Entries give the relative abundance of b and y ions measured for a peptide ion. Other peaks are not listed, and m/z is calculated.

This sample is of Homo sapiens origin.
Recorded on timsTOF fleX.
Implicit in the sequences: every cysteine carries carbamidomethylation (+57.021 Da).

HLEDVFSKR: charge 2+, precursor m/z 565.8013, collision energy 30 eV
[
251.150,14 b2
380.193,7 b3
390.246,9 y3
495.220,25 b4
537.314,18 y4
594.288,10 b5
636.383,29 y5
741.357,28 b6
751.410,31 y6
828.389,8 b7
880.452,100 y7
956.484,7 b8
993.536,63 y8
]

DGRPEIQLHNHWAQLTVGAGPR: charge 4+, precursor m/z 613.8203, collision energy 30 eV
[
329.188,20 y7^2+
329.193,13 y3
400.230,49 y4
449.759,24 y9^2+
457.252,100 y5
523.773,9 b9^2+
555.252,18 b5
556.320,37 y6
578.317,19 y11^2+
580.794,31 b10^2+
646.847,17 y12^2+
649.323,35 b11^2+
657.368,59 y7
668.336,9 b6
703.868,15 y13^2+
742.363,23 b12^2+
770.452,29 y8
772.397,16 y14^2+
777.882,19 b13^2+
796.395,6 b7
828.940,23 y15^2+
841.911,51 b14^2+
898.453,20 b15^2+
898.510,14 y9
909.479,38 b8
948.977,15 b16^2+
969.548,11 y10
1027.022,15 b18^2+
1046.538,23 b9
1155.627,13 y11
1160.581,9 b10
1292.686,15 y12
]

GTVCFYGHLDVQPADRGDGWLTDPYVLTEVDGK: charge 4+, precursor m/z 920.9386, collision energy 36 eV
[
319.161,37 y3
418.230,8 y4
547.272,47 y5
560.798,100 y10^2+
575.753,49 b10^2+
618.311,44 y11^2+
625.287,65 b11^2+
648.320,85 y6
668.835,37 y12^2+
689.316,40 b12^2+
725.377,62 y13^2+
728.307,52 b6
737.843,42 b13^2+
761.404,49 y7
773.361,56 b14^2+
830.875,54 b15^2+
860.472,28 y8
922.388,55 b8
1023.460,75 b19^2+
1023.536,35 y9
1116.500,43 b20^2+
1120.589,49 y10
1152.561,84 y21^2+
1173.042,28 b21^2+
1223.566,49 b22^2+
1235.615,21 y11
1249.567,38 b11
1281.079,52 b23^2+
1336.663,27 y12
]